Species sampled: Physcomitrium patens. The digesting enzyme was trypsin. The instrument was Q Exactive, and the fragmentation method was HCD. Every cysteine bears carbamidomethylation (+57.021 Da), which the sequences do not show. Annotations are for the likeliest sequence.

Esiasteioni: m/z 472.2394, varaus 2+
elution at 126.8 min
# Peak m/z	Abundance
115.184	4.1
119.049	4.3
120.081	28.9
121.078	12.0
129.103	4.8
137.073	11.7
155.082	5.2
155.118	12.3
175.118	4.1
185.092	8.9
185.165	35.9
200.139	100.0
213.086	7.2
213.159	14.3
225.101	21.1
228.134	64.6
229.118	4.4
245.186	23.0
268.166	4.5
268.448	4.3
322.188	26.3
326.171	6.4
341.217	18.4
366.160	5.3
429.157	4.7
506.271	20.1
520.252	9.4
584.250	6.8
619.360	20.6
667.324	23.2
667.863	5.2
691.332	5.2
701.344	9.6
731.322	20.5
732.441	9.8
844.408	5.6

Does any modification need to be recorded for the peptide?
Yes, the peptide bears oxidation on M4.

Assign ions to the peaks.
175.118 (y1+ +R) | 322.188 (y2+ +F) | 584.250 (y4+ +M[Oxidation]D) | 731.322 (y5+ +F) | 366.160 (y5++) | 844.408 (y6+ +L) | 213.159 (b2+ +VL) | 520.252 (y4-CH4SO+) | 667.324 (y5-CH4SO+) | 185.165 (a2+) | 120.081 (immonium F)

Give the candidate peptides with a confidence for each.
VLFM[Oxidation]DFR (confident)

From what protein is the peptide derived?
Peptidase S9 prolyl oligopeptidase catalytic domain-containing protein (LOC112273389, A0A2K1IUG0), residues 283 to 289.

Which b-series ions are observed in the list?
b2.